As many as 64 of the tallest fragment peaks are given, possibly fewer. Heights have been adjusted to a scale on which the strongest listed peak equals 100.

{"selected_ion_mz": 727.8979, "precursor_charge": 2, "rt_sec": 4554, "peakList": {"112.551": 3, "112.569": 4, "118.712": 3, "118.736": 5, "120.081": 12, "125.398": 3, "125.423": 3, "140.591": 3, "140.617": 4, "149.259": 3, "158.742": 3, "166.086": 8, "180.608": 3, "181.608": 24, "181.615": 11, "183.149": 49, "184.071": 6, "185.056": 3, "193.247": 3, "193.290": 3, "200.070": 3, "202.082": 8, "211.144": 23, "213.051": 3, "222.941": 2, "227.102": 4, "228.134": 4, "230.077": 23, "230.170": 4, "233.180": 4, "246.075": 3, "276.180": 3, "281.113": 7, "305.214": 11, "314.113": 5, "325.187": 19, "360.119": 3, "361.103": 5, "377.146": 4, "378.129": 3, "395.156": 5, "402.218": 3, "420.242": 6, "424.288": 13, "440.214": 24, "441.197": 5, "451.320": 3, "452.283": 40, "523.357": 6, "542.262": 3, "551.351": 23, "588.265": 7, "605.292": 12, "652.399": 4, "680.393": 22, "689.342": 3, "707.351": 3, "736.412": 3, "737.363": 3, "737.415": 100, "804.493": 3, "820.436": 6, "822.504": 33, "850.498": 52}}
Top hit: (+304.21)-FVEGLPINDF, 99%
Molecular formula: C63[13C]7H104N12[15N]2O19
Monoisotopic mass: 1453.7778 Da
Precursor error: +2.4 ppm
Backbone bonds with an ion: 8 of 9
Species: Homo sapiens
Observed mass: 1453.781 Da
Order not shown by the fragments: P6-I7
Interpreted peaks: 120.081 immonium F, 166.086 y1, 183.149 int(LP-CO), 202.082 int(ND-CO), 211.144 int(LP), 228.134 int(IN), 230.077 int(ND), 281.113 y2, 305.214 cleaved tag, 325.187 int(PIN), 377.146 y3-H2O, 378.129 y3-NH3, 395.156 y3, 424.288 a1, 440.214 int(PIND), 452.283 b1, 523.357 a2, 551.351 b2, 588.265 y5-NH3, 605.292 y5, 652.399 a3, 680.393 b3, 737.415 b4, 822.504 a5, 850.498 b5

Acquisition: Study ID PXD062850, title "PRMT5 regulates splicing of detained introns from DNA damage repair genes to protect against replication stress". The sample was obtained from Homo sapiens. The study asks why Merkel cell carcinoma cells are sensitive to PRMT5 inhibition. Cells were treated with a PRMT5 inhibitor for 4, 8 or 12 days and profiled by multiplexed TMT proteomics, alongside CRISPR screening and transcriptome analysis of detained intron splicing. The sample: material: Merkel cell carcinoma cells. The protein sample was treated with trypsin for digestion. The peptide ions were fragmented by HCD; the mass spectrometer was Orbitrap Eclipse.